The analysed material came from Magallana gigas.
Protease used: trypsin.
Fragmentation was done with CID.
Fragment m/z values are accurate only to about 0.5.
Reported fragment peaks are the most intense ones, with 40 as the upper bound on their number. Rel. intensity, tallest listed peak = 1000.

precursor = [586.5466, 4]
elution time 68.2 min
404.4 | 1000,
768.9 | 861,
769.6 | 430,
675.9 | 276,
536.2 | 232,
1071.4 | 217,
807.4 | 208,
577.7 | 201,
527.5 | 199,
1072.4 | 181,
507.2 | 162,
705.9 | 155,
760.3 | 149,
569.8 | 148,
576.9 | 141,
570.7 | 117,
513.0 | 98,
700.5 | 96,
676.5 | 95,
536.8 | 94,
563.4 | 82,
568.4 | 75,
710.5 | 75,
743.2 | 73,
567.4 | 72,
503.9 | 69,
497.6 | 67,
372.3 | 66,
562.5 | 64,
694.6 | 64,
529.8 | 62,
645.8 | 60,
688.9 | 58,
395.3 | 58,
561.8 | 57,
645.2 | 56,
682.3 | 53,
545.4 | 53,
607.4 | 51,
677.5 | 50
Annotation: 563.4 = y5, 710.5 = y6, 807.4 = y7, 404.4 = y7^2, 497.6 = y8^2, 682.3 = y17^3, 569.8 = b9^2, 675.9 = b11^2, 768.9 = b12^2, 513.0 = b12^3
Plausible peptides:
1. WIHKLDFPTPDWPM(+15.99)ATFPK (highly likely, 90%)
Monoisotopic mass: 2342.1558 Da; Precursor error: +0.6 ppm; Matched intensity: 45%; Bond coverage: 6 of 18; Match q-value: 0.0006